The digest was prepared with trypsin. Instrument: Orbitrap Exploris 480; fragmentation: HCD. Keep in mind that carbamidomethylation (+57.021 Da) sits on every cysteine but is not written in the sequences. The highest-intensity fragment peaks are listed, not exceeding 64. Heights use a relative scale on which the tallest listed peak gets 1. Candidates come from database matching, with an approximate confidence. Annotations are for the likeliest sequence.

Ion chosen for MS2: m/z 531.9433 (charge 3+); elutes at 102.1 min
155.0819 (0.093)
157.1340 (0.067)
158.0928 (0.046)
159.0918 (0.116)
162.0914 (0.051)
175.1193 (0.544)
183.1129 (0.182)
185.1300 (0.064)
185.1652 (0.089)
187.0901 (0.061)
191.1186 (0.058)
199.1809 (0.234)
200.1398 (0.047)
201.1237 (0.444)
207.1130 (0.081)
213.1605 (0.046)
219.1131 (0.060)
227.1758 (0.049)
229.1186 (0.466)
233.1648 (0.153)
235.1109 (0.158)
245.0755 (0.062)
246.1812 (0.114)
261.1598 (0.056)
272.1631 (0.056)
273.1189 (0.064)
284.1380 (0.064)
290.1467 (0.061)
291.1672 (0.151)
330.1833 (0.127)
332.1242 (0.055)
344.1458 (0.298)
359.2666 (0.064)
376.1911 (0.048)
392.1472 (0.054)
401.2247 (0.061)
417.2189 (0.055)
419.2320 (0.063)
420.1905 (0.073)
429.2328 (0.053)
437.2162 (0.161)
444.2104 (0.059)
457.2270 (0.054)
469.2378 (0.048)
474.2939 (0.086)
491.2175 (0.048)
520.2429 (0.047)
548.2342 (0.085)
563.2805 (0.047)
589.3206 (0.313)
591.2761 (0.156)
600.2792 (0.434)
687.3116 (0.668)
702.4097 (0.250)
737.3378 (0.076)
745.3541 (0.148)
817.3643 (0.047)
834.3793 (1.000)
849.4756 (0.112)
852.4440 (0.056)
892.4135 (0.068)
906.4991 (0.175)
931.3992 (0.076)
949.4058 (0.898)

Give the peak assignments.
b2-NH3 at 183.1129 | b2 at 200.1398 | y2 at 246.1812 | y3 at 359.2666 | b4 at 444.2104 | y4 at 474.2939 | a5 at 563.2805 | y5 at 589.3206 | b5 at 591.2761 | y6 at 702.4097 | b7 at 745.3541 | y7 at 849.4756 | y8 at 906.4991

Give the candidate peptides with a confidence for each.
AKDEFPGFIDDLVK - almost certain
Looks chimeric with: IDFSYFDR (2+, m/z 531.75): y1 at 175.1193 | b2 at 229.1186 | y2 at 290.1467 | b3 at 376.1911 | y3 at 437.2162 | y4 at 600.2792 | y5 at 687.3116 | y6 at 834.3793 | y7 at 949.4058